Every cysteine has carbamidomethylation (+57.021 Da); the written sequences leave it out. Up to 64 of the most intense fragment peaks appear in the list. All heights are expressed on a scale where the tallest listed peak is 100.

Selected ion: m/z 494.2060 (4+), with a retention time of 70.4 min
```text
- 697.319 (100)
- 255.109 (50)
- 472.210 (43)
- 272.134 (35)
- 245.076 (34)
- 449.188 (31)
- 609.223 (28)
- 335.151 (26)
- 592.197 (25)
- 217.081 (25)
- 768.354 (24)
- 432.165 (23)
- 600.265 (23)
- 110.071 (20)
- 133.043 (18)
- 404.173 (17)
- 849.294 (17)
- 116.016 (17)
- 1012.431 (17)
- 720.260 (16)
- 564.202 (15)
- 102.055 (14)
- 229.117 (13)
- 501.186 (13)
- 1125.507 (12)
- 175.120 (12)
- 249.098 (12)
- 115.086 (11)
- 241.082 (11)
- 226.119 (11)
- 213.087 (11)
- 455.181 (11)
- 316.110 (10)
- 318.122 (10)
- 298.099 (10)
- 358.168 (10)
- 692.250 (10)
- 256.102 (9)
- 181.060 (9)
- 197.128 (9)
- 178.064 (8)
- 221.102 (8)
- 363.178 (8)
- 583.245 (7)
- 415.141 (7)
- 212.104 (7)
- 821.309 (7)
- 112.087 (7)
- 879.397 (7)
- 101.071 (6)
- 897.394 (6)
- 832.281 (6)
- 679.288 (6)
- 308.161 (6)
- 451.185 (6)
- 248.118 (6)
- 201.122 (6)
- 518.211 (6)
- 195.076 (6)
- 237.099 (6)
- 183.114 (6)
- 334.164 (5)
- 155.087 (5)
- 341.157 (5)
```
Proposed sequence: DRCCQELDEAPQHCR [0.99]
Formula: C75H120N28O29S3 | Precursor mass error: +0.5 ppm | Intensity explained: 71% | Backbone bonds with an ion: 13 of 14 | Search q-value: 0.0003 | Order not fixed by the main ion series: D1-R2
What each peak is: 101.071 imm Q, 102.055 imm E, 110.071 imm H, 112.087 imm R-NH3, 133.043 imm C(cam), 175.120 y(1), 201.122 int. LD-CO, 217.081 int. DE-CO, 226.119 int. PQ, 229.117 int. LD, 245.076 int. DE, 255.109 b(2)-NH3, 272.134 b(2), 298.099 int. HC, 318.122 y(2)-NH3, 335.151 y(2), 363.178 int. PQH, 404.173 a(3), 415.141 b(3)-NH3, 432.165 b(3), 455.181 y(3)-NH3, 472.210 y(3), 564.202 a(4), 583.245 y(4)-NH3, 592.197 b(4), 600.265 y(4), 697.319 y(5), 720.260 b(5), 768.354 y(6), 832.281 b(6)-NH3, 849.294 b(6), 879.397 y(7)-H2O, 897.394 y(7), 1012.431 y(8), 1125.507 y(9)

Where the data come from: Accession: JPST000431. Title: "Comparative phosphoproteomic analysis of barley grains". Protein digestion was performed with trypsin. Recorded on TripleTOF 5600.